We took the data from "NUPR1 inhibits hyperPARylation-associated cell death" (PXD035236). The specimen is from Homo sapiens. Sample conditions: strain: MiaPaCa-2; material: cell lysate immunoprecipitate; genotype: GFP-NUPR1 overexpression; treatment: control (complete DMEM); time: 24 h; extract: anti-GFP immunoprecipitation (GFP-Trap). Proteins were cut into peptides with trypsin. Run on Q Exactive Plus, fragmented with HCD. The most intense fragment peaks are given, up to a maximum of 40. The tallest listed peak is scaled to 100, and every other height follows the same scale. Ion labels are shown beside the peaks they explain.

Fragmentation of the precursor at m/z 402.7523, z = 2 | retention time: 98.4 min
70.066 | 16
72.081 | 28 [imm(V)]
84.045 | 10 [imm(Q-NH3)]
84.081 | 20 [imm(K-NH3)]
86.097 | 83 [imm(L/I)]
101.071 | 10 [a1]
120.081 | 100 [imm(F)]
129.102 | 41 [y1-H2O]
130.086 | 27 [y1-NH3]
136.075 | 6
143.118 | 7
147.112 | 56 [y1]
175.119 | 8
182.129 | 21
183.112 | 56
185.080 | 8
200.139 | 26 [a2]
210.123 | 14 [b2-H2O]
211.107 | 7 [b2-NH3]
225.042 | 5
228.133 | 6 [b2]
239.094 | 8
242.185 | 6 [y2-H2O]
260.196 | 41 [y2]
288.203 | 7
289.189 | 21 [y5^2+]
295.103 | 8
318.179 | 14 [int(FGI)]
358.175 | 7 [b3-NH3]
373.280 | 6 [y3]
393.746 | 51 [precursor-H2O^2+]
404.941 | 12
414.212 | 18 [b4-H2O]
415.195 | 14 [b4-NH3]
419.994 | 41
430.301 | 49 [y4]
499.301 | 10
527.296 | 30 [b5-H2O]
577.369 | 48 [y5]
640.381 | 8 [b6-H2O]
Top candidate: QVFGILK - secure, 99%
Mods: none
Elemental formula: C39H65N9O9
Theoretical neutral mass: 803.4905 Da
Share of listed intensity explained: 78%
Order not shown by the fragments: Q1-V2